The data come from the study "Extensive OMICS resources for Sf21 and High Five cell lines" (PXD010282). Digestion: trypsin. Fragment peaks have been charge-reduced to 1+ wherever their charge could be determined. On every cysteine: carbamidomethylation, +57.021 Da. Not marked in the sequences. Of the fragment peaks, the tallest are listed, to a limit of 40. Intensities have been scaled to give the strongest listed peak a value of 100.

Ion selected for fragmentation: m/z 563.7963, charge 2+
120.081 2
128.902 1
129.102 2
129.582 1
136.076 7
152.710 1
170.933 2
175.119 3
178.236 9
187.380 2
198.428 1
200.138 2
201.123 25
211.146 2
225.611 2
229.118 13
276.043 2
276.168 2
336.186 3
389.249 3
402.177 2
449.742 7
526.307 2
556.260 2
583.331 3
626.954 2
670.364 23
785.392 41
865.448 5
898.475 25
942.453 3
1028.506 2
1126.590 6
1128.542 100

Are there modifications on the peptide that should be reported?
No, there is none to report.

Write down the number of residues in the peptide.
Residue count: 10.

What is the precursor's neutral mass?
Neutral mass: 1125.578 Da; formula: (m/z − 1.00728) × 2.

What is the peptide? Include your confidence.
DLLDSGHITR - 99%

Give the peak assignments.
175.12: y1; 276.17: y2; 389.25: y3; 526.31: y4; 583.33: y5; 670.36: y6; 785.39: y7; 898.48: y8; 449.74: y8 2+; 229.12: b2; 201.12: a2; 1126.59: precursor